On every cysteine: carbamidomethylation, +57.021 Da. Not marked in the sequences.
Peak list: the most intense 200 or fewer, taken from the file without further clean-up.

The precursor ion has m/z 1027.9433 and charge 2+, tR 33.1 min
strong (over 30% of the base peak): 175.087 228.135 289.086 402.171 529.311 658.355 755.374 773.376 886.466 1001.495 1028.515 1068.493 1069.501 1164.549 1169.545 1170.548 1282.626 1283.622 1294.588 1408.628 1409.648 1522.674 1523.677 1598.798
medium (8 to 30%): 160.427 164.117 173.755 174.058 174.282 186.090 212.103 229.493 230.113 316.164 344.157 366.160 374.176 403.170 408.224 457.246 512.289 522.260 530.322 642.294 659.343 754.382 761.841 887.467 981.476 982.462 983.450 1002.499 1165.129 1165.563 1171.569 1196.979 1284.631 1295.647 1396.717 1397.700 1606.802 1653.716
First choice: [Acetyl]-MDLMNDEYDIDEPKER
Reliability: 99%
Not ruled out: -
Modified residues: acetylation on the N-terminus | Chemical formula: C85H131N21O34S2 | Monoisotopic mass: 2053.8609 Da | Precursor mass error: +5.4 ppm | Explained intensity: 38% | Cleavages seen: 11 of 15 | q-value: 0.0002 | Neutral mass: 2053.872 Da | Stretches of unproven order: D6-E7, P13-R16
Peak identities: [(174.06, "b1"), (289.09, "b2"), (374.18, "a3"), (402.17, "b3"), (512.29, "y4-NH3"), (529.31, "y4"), (658.36, "y5"), (755.37, "y6-H2O"), (761.84, "y12(2+)"), (773.38, "y6"), (886.47, "y7"), (887.47, "y7 iso1"), (1001.50, "y8"), (1002.50, "y8 iso1"), (1164.55, "y9"), (1408.63, "y11"), (1522.67, "y12"), (1523.68, "y12 iso1"), (1653.72, "y13")]

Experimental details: Conditions of this sample: organism: Plasmodium falciparum; strain: NF54; extract: streptavidin pull-down of biotinylated proteins; method: nanoLC-MS/MS Orbitrap Exploris 480 DDA positive mode. Proteolysis was carried out with trypsin. For these spectra the fragmentation method was HCD.